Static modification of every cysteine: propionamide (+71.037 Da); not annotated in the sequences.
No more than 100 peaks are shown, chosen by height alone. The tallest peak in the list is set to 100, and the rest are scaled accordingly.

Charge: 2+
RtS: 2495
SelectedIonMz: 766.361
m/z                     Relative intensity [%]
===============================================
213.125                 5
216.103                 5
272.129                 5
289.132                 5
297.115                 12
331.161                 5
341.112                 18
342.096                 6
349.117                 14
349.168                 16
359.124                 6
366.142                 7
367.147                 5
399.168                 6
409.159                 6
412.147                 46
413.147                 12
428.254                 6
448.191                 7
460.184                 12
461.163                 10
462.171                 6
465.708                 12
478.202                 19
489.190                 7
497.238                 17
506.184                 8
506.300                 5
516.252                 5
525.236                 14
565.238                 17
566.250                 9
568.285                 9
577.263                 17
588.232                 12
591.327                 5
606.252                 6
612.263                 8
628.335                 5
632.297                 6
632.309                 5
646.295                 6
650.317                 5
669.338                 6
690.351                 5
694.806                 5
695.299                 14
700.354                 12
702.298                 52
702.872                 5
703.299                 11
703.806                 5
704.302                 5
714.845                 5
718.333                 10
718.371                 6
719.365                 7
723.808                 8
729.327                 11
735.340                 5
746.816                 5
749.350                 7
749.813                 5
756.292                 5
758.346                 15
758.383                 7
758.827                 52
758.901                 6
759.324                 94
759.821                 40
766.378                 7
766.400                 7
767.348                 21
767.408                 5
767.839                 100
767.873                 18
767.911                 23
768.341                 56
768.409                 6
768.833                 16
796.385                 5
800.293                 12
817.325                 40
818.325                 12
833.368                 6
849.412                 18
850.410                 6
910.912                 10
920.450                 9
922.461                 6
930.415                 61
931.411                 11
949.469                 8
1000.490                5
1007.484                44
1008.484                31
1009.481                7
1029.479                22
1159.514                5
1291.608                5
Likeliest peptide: [Gln->pyro-Glu]-QNADISAMQDTINK
Confidence: good
Modified residues: cyclisation to pyroglutamate on the N-terminus; Molecular formula: C62H102N18O25S; Monoisotopic mass: 1530.6984 Da; Organism: Homo sapiens; Measured neutral mass: 1530.707 Da; Order not fixed by the main ion series: Q1-A3, Q9-K14
Ion assignments: y6 at 718.37, y7 at 849.41, y8 at 920.45, y9 at 1007.48, b3 at 297.12, b4 at 412.15, b5 at 525.24, b6 at 612.26, y6-H2O at 700.35, a5 at 497.24, b4 13C at 413.15, y7 13C at 850.41, y9 13C at 1008.48, y9 13C2 at 1009.48

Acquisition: In terms of species, the sample is from Homo sapiens. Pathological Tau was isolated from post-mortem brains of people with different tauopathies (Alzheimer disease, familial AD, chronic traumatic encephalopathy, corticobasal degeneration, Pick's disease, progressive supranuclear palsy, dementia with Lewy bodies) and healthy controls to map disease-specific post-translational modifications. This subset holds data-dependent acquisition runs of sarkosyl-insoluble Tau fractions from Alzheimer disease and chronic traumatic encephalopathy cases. The digest was prepared with trypsin. Spectra were acquired on timsTOF Pro.